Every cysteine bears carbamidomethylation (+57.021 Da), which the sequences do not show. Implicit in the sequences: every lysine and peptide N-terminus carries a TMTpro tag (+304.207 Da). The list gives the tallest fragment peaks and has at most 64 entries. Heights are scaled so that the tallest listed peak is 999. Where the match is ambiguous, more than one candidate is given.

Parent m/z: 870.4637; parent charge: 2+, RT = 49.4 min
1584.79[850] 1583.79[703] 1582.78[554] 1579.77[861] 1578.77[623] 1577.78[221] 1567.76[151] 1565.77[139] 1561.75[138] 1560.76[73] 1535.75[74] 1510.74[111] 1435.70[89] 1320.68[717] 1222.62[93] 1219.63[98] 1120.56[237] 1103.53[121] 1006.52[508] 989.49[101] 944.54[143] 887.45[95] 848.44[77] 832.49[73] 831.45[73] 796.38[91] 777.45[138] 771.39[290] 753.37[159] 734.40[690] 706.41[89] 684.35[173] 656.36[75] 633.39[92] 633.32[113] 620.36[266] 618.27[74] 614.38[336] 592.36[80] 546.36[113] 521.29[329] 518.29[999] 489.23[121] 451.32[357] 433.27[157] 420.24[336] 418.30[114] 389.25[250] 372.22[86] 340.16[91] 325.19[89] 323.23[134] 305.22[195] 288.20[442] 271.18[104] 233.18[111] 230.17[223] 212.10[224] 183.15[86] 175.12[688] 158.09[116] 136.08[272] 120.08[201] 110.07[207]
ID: not identified
Neutral mass: 1738.913 Da

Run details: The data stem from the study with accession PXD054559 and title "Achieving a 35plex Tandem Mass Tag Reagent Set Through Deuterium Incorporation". Organism: Homo sapiens. Sample conditions: material: cells. Enzymatic digestion was performed using trypsin. Fragmentation was done with HCD.